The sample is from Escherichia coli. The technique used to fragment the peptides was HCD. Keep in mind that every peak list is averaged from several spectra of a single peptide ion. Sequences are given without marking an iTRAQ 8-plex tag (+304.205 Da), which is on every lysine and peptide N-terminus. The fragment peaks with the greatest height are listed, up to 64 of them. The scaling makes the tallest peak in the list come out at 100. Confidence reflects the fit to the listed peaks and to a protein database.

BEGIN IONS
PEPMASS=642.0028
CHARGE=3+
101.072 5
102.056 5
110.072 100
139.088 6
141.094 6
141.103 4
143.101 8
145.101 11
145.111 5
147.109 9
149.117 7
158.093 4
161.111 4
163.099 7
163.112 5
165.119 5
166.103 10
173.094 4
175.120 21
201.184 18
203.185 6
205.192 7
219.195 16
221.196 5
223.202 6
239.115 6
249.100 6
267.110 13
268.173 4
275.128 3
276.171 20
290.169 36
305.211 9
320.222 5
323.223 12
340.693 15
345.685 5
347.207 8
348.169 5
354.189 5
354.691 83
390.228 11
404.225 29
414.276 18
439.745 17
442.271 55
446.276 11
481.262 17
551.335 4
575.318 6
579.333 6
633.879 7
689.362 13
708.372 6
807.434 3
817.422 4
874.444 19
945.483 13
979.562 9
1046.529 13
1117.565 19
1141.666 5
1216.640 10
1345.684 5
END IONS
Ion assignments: [(175.120, "y1"), (276.171, "y2"), (347.207, "y3"), (446.276, "y4"), (575.318, "y5"), (689.362, "y6"), (817.422, "y7"), (874.444, "y8"), (945.483, "y9"), (1046.529, "y10"), (1117.565, "y11"), (1216.640, "y12"), (1345.684, "y13"), (442.271, "b1"), (579.333, "b2"), (290.169, "b2^2+"), (708.372, "b3"), (354.691, "b3^2+"), (807.434, "b4"), (404.225, "b4^2+"), (439.745, "b5^2+"), (158.093, "y1-NH3"), (345.685, "b3-H2O^2+"), (481.262, "b6-H2O^2+"), (414.276, "a1"), (551.335, "a2"), (145.101, "internal AT-CO"), (173.094, "internal AT"), (239.115, "internal HE-CO"), (249.100, "internal HE-H2O"), (267.110, "internal HE"), (101.072, "imm. Q"), (102.056, "imm. E"), (110.072, "imm. H"), (305.211, "cleaved tag")]
Match: HHEVATAGQNEVATR, probability 99%
Calculated mass: 1922.9865 Da; Share of listed intensity explained: 74%; Protein: Glutamine synthetase (glnA, P0A9C5); Residues: 211-225; Taxon: Escherichia coli; Order not fixed by the main ion series: none